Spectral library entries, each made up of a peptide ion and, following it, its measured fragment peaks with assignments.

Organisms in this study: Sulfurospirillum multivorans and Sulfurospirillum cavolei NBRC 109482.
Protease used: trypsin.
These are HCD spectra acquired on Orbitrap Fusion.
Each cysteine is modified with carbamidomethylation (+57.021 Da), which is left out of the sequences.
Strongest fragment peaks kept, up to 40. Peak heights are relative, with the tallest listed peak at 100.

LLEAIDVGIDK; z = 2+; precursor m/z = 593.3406
129.102 17 y(1)-H2O+
143.118 7 GI-CO internal
147.113 14 y(1)+
157.134 10 AI-CO internal
159.092 9
171.113 10 GI internal
185.129 9 AI internal
185.165 12
199.181 100 a(2)+
201.123 9 ID-CO internal
215.139 42 LE-CO internal
227.175 45 b(2)+
229.118 12 ID internal
243.134 46 LE internal
262.140 16 y(2)+
286.140 19 GID internal
300.155 7 AID internal
314.171 7 LEA internal
356.218 11 b(3)+
357.177 7
432.246 26 y(4)+
473.309 8
531.314 26 y(5)+
584.980 10
585.288 7
643.414 8
646.342 32 y(6)+
714.452 15
759.426 25 y(7)+
829.479 27
830.462 42 y(8)+
847.480 14
848.483 15
876.967 15
902.464 8
941.495 15 y(9)-H2O+
942.562 28
959.505 87 y(9)+
972.394 14
1072.590 14 y(10)+
How sure: high, 99%

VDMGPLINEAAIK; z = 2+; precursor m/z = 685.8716
104.053 16 imm. M
110.071 15
120.081 15
129.102 36 y(1)-H2O+
130.086 16 y(1)-NH3+
136.076 20
147.113 34 y(1)+
155.082 12 GP internal
169.097 12
183.149 32 PL-CO internal
187.108 27 a(2)+
187.144 14
199.071 10
211.144 28 PL internal
215.103 57 b(2)+
217.082 10
260.197 14 y(2)+
268.165 15 GPL internal
272.124 12 EAA internal
304.096 12 DMG internal
331.234 11 y(3)+
386.167 15 NEAA internal
402.271 17 y(4)+
403.165 10 b(4)+
484.793 78 y(9)++
499.252 11
513.304 24 y(10)++
531.314 12 y(5)+
645.357 81 y(6)+
709.389 12
758.442 77 y(7)+
766.410 9
871.526 30 y(8)+
968.579 96 y(9)+
1025.600 100 y(10)+
1039.457 15
1040.460 26
1156.641 25 y(11)+
1159.633 11
1271.669 18 y(12)+
How sure: high, 99%

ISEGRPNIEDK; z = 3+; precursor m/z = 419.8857
129.102 54 y(1)-H2O+
130.086 39 y(1)-NH3+
147.113 58 y(1)+
173.129 25 a(2)+
189.087 24 SE-CO internal
201.124 15 b(2)+
209.092 6
212.103 8 PN internal
217.082 15 SE internal
226.119 15
244.129 11 y(2)-H2O+
245.113 10 y(2)-NH3+
262.140 82 y(2)+
363.699 9
373.172 22 y(3)-H2O+
391.183 11 y(3)+
430.205 21 SEGR internal
464.747 30 y(8)++
510.316 6
520.263 6 y(9)-H2O++
529.268 24 y(9)++
554.269 7
563.779 8 y(10)-H2O++
572.784 100 y(10)++
639.359 14
641.302 30
667.354 19
715.364 17 y(6)+
726.391 33 a(7)+
754.386 22 b(7)+
768.402 7
782.381 18
796.397 13
855.434 25
883.429 50
911.423 12
926.471 7
928.488 11 y(8)+
998.456 45
1016.467 8
How sure: high, 99%

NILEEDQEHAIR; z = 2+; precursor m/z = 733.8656
129.102 4
155.118 6
173.454 11
175.119 15 y(1)+
183.113 8
200.139 100 a(2)+
215.139 5 LE-CO internal
228.134 54 b(2)+
243.134 8 LE internal
288.203 6 y(2)+
341.218 17 b(3)+
359.240 12 y(3)+
389.185 3
470.261 4 b(4)+
487.204 3 LEED internal
490.236 5 y(8)-H2O++
496.299 17 y(4)+
499.239 5 y(8)++
554.755 5 b(9)++
563.760 7 y(9)++
602.292 4
620.303 30 y(10)++
625.296 4
625.342 9 y(5)+
676.843 4 y(11)++
681.837 4
705.396 3
715.389 3
716.377 3
725.354 5 precursor-NH3++
736.372 3 y(6)-NH3+
753.401 20 y(6)+
868.428 23 y(7)+
979.459 4 y(8)-H2O+
997.471 39 y(8)+
1108.501 9 b(9)+
1126.513 64 y(9)+
1136.496 3
1222.576 3 y(10)-NH3+
1239.597 68 y(10)+
How sure: high, 99%